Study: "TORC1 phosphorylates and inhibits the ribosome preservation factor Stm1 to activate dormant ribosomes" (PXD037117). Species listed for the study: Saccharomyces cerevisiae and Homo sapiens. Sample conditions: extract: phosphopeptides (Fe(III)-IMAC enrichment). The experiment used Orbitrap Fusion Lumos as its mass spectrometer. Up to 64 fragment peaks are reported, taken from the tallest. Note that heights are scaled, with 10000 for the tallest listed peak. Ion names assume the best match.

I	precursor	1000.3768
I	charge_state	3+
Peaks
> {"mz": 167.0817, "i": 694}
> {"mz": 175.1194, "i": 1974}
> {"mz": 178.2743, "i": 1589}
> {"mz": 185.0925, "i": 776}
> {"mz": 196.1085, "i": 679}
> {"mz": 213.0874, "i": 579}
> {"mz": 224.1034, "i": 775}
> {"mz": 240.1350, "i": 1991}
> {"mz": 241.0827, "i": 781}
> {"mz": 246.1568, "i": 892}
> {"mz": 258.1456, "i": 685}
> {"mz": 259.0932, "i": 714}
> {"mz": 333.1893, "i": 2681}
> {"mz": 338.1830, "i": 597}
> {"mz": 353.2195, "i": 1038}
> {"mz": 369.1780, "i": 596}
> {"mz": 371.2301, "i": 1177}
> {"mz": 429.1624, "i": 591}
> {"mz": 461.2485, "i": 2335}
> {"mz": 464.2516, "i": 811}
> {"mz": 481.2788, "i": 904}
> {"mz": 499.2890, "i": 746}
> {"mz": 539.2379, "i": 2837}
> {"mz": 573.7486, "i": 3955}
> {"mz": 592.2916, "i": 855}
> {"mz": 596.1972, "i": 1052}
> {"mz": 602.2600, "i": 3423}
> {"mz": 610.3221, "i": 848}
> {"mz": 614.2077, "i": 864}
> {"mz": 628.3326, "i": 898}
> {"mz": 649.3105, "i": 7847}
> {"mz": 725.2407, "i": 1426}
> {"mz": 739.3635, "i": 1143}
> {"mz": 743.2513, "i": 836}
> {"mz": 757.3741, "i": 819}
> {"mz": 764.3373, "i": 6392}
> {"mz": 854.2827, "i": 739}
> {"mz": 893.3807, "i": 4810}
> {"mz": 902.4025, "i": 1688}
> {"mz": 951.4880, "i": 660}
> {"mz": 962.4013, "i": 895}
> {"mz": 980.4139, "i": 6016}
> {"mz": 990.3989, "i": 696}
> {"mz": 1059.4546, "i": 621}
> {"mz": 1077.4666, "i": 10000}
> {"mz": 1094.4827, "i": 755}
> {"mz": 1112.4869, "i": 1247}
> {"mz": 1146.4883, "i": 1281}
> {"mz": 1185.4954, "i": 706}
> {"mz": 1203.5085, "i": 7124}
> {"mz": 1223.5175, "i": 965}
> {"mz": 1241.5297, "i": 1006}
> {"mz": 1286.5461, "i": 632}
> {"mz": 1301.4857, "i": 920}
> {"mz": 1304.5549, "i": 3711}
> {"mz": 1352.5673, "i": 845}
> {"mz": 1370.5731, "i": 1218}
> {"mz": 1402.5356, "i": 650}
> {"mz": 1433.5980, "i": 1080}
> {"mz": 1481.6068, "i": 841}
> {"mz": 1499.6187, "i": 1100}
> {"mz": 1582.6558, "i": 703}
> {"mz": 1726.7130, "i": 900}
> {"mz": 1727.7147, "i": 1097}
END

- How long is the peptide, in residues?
  It contains 27 residues.

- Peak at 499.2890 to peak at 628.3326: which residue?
  With a residue mass of 129.0426, glutamate (E) matches the gap of 129.0436.

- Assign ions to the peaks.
  * 175.1194 = y(1) +R
* 246.1568 = y(2) +A
* 333.1893 = y(3) +S
* 461.2485 = y(4) +Q
* 592.2916 = y(5) +M
* 649.3105 = y(6) +G
* 764.3373 = y(7) +D
* 893.3807 = y(8) +E
* 980.4139 = y(9) +S
* 1077.4666 = y(10) +P
* 539.2379 = y(10)^2
* 1301.4857 = y(12) +GS[Phospho]
* 1402.5356 = y(13) +T
* 258.1456 = b(2) +EK
* 371.2301 = b(3) +L
* 499.2890 = b(4) +Q
* 628.3326 = b(5) +E
* 757.3741 = b(6) +E
* 962.4013 = y(9)-H2O
* 1059.4546 = y(10)-H2O
* 1146.4883 = y(11)-H3PO4
* 573.7486 = y(11)-H3PO4^2
* 1203.5085 = y(12)-H3PO4
* 602.2600 = y(12)-H3PO4^2
* 1304.5549 = y(13)-H3PO4
* 1433.5980 = y(14)-H3PO4
* 240.1350 = b(2)-H2O
* 353.2195 = b(3)-H2O
* 481.2788 = b(4)-H2O
* 610.3221 = b(5)-H2O
* 739.3635 = b(6)-H2O
* 1112.4869 = b(11)-H3PO4
* 1241.5297 = b(12)-H3PO4
* 1370.5731 = b(13)-H3PO4
* 1499.6187 = b(14)-H3PO4
* 167.0817 = int PS-H2O
* 185.0925 = int PS
* 241.0827 = int EE-H2O
* 259.0932 = int EE
* 429.1624 = int PSED

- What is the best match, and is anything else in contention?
  1) EKLQEEGGGS[Phospho]DEEETGS[Phospho]PSEDGMQSAR (prob. 99%)

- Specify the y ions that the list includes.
  y1, y2, y3, y4, y5, y6, y7, y8, y9, y10, y12 and y13.

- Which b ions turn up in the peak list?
  b2, b3, b4, b5 and b6.